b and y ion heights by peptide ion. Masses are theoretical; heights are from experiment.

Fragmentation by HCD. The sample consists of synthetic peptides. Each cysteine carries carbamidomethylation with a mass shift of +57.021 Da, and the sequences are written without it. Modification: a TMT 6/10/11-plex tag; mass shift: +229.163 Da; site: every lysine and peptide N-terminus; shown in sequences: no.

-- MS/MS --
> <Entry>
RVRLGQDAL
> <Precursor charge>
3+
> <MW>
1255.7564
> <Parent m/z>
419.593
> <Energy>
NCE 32
m/z 132.102, relInt 40, ann y1
m/z 203.139, relInt 8, ann y2
m/z 406.277, relInt 12, ann b5++
m/z 470.306, relInt 12, ann b6++
m/z 527.820, relInt 100, ann b7++
m/z 563.338, relInt 16, ann b8++

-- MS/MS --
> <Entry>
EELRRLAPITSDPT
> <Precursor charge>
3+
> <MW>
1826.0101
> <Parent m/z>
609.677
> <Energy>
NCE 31
m/z 217.118, relInt 100, ann y2
m/z 488.255, relInt 29, ann b2
m/z 549.335, relInt 6, ann b7++
m/z 670.388, relInt 12, ann y12++
m/z 757.441, relInt 6, ann b4
m/z 805.957, relInt 100, ann b12++

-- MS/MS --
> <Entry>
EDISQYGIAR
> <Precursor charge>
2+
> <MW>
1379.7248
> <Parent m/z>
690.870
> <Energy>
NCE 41
m/z 175.119, relInt 71, ann y1
m/z 246.156, relInt 10, ann y2
m/z 359.213, relInt 21, ann b1
m/z 416.262, relInt 12, ann y4
m/z 474.240, relInt 100, ann b2
m/z 579.325, relInt 10, ann y5
m/z 587.324, relInt 34, ann b3
m/z 674.356, relInt 30, ann b4
m/z 707.383, relInt 4, ann y6
m/z 794.416, relInt 14, ann y7
m/z 802.414, relInt 46, ann b5
m/z 907.500, relInt 45, ann y8
m/z 965.478, relInt 11, ann b6
m/z 1022.499, relInt 41, ann b7
m/z 1135.583, relInt 3, ann b8

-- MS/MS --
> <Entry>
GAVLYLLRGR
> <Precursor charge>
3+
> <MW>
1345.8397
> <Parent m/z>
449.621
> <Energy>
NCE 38
m/z 175.119, relInt 18, ann y1
m/z 232.140, relInt 19, ann y2
m/z 251.166, relInt 3, ann y4++
m/z 287.192, relInt 4, ann b1
m/z 307.708, relInt 6, ann y5++
m/z 358.229, relInt 42, ann b2
m/z 388.242, relInt 4, ann y3
m/z 389.240, relInt 8, ann y6++
m/z 445.782, relInt 8, ann y7++
m/z 457.297, relInt 100, ann b3
m/z 495.316, relInt 6, ann y8++
m/z 501.326, relInt 10, ann y4
m/z 530.835, relInt 6, ann y9++
m/z 558.361, relInt 5, ann b8++
m/z 570.381, relInt 81, ann b4
m/z 586.871, relInt 7, ann b9++
m/z 614.410, relInt 8, ann y5
m/z 733.445, relInt 28, ann b5
m/z 777.473, relInt 8, ann y6
m/z 846.529, relInt 4, ann b6
m/z 890.557, relInt 5, ann y7

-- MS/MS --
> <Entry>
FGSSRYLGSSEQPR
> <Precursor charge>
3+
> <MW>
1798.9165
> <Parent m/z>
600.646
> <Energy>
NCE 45
m/z 175.119, relInt 60, ann y1
m/z 272.172, relInt 55, ann y2
m/z 377.239, relInt 26, ann b1
m/z 382.716, relInt 23, ann b5++
m/z 400.230, relInt 38, ann y3
m/z 434.260, relInt 29, ann b2
m/z 464.248, relInt 6, ann b6++
m/z 520.790, relInt 4, ann b7++
m/z 521.292, relInt 48, ann b3
m/z 529.273, relInt 10, ann y4
m/z 549.301, relInt 12, ann b8++
m/z 592.817, relInt 13, ann b9++
m/z 596.807, relInt 2, ann y10++
m/z 608.324, relInt 26, ann b4
m/z 616.305, relInt 17, ann y5
m/z 636.333, relInt 16, ann b10++
m/z 640.323, relInt 2, ann y11++
m/z 683.839, relInt 1, ann y12++
m/z 700.854, relInt 14, ann b11++
m/z 703.337, relInt 23, ann y6
m/z 712.350, relInt 7, ann y13++
m/z 760.358, relInt 100, ann y7
m/z 764.425, relInt 2, ann b5
m/z 764.883, relInt 2, ann b12++
m/z 873.442, relInt 48, ann y8
m/z 1036.506, relInt 35, ann y9

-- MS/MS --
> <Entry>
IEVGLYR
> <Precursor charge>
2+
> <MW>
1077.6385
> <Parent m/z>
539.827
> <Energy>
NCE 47
m/z 175.119, relInt 95, ann y1
m/z 338.182, relInt 11, ann y2
m/z 343.254, relInt 33, ann b1
m/z 451.266, relInt 4, ann y3
m/z 472.297, relInt 75, ann b2
m/z 508.288, relInt 11, ann y4
m/z 571.365, relInt 27, ann b3
m/z 607.356, relInt 29, ann y5
m/z 628.387, relInt 100, ann b4
m/z 736.399, relInt 10, ann y6
m/z 741.471, relInt 13, ann b5

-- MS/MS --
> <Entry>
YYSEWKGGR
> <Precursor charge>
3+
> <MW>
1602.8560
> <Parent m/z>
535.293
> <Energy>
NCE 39
m/z 175.119, relInt 65, ann y1
m/z 232.140, relInt 6, ann y2
m/z 289.162, relInt 25, ann y3
m/z 323.714, relInt 10, ann y4++
m/z 393.234, relInt 58, ann b1
m/z 416.753, relInt 100, ann y5++
m/z 481.274, relInt 9, ann y6++
m/z 524.790, relInt 28, ann y7++
m/z 556.297, relInt 38, ann b2
m/z 606.322, relInt 66, ann y8++
m/z 643.329, relInt 35, ann b3
m/z 646.420, relInt 5, ann y4
m/z 658.358, relInt 49, ann b6++
m/z 686.869, relInt 18, ann b7++
m/z 715.379, relInt 55, ann b8++
m/z 772.371, relInt 54, ann b4
m/z 832.499, relInt 4, ann y5
m/z 958.451, relInt 7, ann b5
m/z 961.542, relInt 2, ann y6
m/z 1048.574, relInt 7, ann y7
m/z 1211.637, relInt 6, ann y8

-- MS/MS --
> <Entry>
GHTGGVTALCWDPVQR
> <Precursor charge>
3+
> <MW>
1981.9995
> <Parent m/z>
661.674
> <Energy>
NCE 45
m/z 175.119, relInt 27, ann y1
m/z 212.629, relInt 10, ann b2++
m/z 263.153, relInt 8, ann b3++
m/z 287.192, relInt 10, ann b1
m/z 291.664, relInt 18, ann b4++
m/z 303.178, relInt 6, ann y2
m/z 320.174, relInt 60, ann b5++
m/z 369.708, relInt 9, ann b6++
m/z 420.232, relInt 3, ann b7++
m/z 424.251, relInt 28, ann b2
m/z 455.751, relInt 4, ann b8++
m/z 499.299, relInt 100, ann y4
m/z 525.298, relInt 8, ann b3
m/z 582.320, relInt 11, ann b4
m/z 614.326, relInt 4, ann y5
m/z 639.341, relInt 32, ann b5
m/z 738.410, relInt 8, ann b6
m/z 800.405, relInt 3, ann y6
m/z 839.457, relInt 4, ann b7
m/z 910.494, relInt 3, ann b8
m/z 960.436, relInt 4, ann y7
m/z 1073.520, relInt 2, ann y8

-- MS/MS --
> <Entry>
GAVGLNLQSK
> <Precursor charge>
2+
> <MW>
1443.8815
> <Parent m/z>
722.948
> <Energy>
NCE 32
m/z 287.192, relInt 29, ann b1
m/z 358.229, relInt 87, ann b2
m/z 376.276, relInt 53, ann y1
m/z 457.297, relInt 88, ann b3
m/z 463.308, relInt 73, ann y2
m/z 514.319, relInt 53, ann b4
m/z 591.366, relInt 59, ann y3
m/z 627.403, relInt 53, ann b5
m/z 704.450, relInt 44, ann y4
m/z 741.446, relInt 76, ann b6
m/z 818.493, relInt 62, ann y5
m/z 854.530, relInt 45, ann b7
m/z 931.577, relInt 23, ann y6
m/z 982.588, relInt 47, ann b8
m/z 988.599, relInt 100, ann y7
m/z 1069.620, relInt 23, ann b9
m/z 1087.667, relInt 60, ann y8
m/z 1158.704, relInt 19, ann y9

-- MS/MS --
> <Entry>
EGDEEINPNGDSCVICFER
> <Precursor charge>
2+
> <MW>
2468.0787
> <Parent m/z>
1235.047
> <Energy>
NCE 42
m/z 175.119, relInt 42, ann y1
m/z 304.162, relInt 6, ann y2
m/z 359.213, relInt 30, ann b1
m/z 416.234, relInt 8, ann b2
m/z 451.230, relInt 7, ann y3
m/z 531.261, relInt 100, ann b3
m/z 611.261, relInt 15, ann y4
m/z 660.304, relInt 47, ann b4
m/z 724.345, relInt 8, ann y5
m/z 789.346, relInt 83, ann b5
m/z 823.413, relInt 6, ann y6
m/z 902.430, relInt 18, ann b6
m/z 983.444, relInt 4, ann y7
m/z 1016.473, relInt 29, ann b7
m/z 1070.476, relInt 35, ann y8
m/z 1185.503, relInt 2, ann y9
m/z 1242.524, relInt 3, ann y10
m/z 1356.567, relInt 3, ann y11
m/z 1453.620, relInt 8, ann y12